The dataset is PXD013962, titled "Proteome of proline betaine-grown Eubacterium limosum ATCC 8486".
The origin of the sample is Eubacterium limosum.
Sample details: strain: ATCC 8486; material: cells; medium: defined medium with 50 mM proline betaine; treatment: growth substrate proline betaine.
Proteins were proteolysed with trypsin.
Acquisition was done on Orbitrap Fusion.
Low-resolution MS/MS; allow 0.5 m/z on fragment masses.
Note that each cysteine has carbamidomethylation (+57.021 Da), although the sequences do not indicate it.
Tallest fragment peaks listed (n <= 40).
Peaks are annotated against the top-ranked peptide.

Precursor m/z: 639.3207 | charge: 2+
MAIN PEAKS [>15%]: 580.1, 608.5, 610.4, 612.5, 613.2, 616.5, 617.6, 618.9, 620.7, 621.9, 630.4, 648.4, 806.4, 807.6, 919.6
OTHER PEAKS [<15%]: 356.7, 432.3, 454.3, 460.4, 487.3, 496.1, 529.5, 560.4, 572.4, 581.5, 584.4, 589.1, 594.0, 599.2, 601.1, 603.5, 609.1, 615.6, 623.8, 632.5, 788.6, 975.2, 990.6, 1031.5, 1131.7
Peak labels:
432.3,y3
648.4,y5
806.4,y7
919.6,y8
460.4,y8++
990.6,y9
560.4,y10++
589.1,y11++
454.3,b5-H2O
807.6,y7 isotope
Sequence: TGEALGTSEKER (99%)
Intensity explained: 25%
Backbone bonds with an ion: 7 of 11
Precursor neutral mass: 1276.627 Da